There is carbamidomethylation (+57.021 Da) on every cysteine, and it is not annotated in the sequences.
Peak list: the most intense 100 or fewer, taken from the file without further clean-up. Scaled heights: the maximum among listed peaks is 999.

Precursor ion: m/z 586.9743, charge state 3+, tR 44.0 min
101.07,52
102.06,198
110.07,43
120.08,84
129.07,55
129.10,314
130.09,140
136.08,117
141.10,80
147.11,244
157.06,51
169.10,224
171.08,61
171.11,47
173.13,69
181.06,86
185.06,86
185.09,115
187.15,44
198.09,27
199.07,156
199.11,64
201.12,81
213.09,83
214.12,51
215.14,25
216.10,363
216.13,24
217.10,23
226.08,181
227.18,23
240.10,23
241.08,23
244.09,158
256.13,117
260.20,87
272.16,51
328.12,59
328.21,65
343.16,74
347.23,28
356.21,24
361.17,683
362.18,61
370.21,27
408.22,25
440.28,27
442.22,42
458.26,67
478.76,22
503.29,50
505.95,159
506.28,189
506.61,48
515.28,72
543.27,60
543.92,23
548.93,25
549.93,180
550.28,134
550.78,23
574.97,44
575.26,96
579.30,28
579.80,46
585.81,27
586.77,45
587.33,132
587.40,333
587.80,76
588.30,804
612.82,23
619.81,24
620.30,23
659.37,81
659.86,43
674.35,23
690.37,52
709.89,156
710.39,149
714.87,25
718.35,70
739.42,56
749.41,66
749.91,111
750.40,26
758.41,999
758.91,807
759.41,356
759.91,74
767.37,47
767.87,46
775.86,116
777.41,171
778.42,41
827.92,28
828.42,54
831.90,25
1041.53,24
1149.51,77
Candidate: NEPTTRSPVSSQQSLK
Match probability: 0.99
Runners-up: nothing close
Theoretical neutral mass: 1757.8908 Da; Cleavages seen: 8 of 15; Taxon: Homo sapiens; Precursor neutral mass: 1757.901 Da
Peak annotations: 101.07 = Imm-Q; 102.06 = Imm-E; 129.10 = y1-H2O; 130.09 = y1-NH3; 147.11 = y1; 216.10 = a2; 217.10 = a2 13C; 226.08 = b2-H2O; 244.09 = b2; 260.20 = y2; 347.23 = y3; 442.22 = b8(2+); 458.26 = y4-NH3; 505.95 = y14(3+); 506.28 = y14(3+) 13C; 506.61 = y14(3+) 13C2; 659.37 = y12(2+); 659.86 = y12(2+) 13C; 709.89 = y13(2+); 710.39 = y13(2+) 13C; 749.41 = y14-H2O(2+); 749.91 = y14-NH3(2+); 758.41 = y14(2+); 758.91 = y14(2+) 13C; 759.41 = y14(2+) 13C2; 759.91 = y14(2+) 13C3; 777.41 = y7; 778.42 = y7 13C

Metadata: The sample under study is from Homo sapiens. Sample conditions: method: Q Exactive, LC-MS/MS. The digesting enzyme was trypsin. Tandem mass spectra were obtained by HCD.